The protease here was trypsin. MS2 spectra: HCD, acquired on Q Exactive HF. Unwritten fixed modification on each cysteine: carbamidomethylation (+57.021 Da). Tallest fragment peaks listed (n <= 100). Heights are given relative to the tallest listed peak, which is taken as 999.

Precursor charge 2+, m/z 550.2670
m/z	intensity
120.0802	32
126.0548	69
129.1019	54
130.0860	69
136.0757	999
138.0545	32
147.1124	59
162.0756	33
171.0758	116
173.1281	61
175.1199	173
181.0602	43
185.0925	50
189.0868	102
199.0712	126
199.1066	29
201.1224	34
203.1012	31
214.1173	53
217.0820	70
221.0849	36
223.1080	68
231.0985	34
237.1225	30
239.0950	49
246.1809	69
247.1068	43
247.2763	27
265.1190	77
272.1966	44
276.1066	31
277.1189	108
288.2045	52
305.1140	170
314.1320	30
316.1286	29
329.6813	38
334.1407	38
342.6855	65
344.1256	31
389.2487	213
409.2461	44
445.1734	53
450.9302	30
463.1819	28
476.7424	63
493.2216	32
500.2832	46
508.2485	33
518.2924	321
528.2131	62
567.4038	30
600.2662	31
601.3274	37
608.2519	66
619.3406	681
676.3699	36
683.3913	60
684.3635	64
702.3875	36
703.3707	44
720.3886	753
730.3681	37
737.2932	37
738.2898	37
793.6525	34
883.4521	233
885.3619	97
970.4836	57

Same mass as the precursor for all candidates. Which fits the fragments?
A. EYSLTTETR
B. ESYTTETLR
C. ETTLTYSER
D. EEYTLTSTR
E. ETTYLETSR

Answer: B (ESYTTETLR). How many b and y ions match? 4 for A, 9 for B, 3 for C, 2 for D and 3 for E.

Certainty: confident, 99%
What each peak is:
175.1199	y1
288.2045	y2
389.2487	y3
518.2924	y4
619.3406	y5
720.3886	y6
883.4521	y7
970.4836	y8
217.0820	b2
500.2832	y4-H2O
601.3274	y5-H2O
476.7424	y8-H2O(2+)
199.0712	b2-H2O
463.1819	b4-H2O
189.0868	a2
185.0925	internal-TT-H2O
203.1012	internal-TT
231.0985	internal-TE
237.1225	internal-YT-CO
247.1068	internal-YT-H2O
265.1190	internal-YT
136.0757	immonium Y